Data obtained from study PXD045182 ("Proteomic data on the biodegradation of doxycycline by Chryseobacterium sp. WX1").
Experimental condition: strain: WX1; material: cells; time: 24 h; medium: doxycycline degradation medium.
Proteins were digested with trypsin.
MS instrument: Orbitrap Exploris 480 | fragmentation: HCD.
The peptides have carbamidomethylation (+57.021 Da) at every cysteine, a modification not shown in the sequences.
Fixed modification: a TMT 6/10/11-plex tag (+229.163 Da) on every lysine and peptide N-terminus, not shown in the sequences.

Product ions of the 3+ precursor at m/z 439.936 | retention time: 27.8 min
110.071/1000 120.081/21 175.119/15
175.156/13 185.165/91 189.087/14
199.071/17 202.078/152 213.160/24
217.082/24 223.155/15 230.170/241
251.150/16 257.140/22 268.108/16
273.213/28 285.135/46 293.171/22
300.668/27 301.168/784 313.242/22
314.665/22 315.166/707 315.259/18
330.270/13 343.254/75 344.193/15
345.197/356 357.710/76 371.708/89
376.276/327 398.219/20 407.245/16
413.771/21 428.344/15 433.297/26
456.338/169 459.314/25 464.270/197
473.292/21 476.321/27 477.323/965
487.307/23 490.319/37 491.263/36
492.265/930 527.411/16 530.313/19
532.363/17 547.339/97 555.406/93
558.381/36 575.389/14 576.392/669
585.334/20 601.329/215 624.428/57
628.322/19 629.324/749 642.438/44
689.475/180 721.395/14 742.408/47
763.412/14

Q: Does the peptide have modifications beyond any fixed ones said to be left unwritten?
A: None.

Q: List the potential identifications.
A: DFHLVTK
Assignment confidence: very high
Other candidates: -

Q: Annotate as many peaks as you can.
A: 376.276 is y(1) | 477.323 is y(2) | 576.392 is y(3) | 689.475 is y(4) | 413.771 is y(5)++ | 487.307 is y(6)++ | 345.197 is b(1) | 492.265 is b(2) | 629.324 is b(3) | 315.166 is b(3)++ | 742.408 is b(4) | 371.708 is b(4)++ | 459.314 is y(2)-H2O | 558.381 is y(3)-H2O | 464.270 is a(2) | 601.329 is a(3) | 185.165 is internal-LV-CO | 213.160 is internal-LV | 223.155 is internal-HL-CO | 251.150 is internal-HL | 257.140 is internal-FH-CO | 285.135 is internal-FH | 398.219 is internal-FHL | 110.071 is immonium H | 120.081 is immonium F | 230.170 is whole tag

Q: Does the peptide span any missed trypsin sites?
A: Count: 0.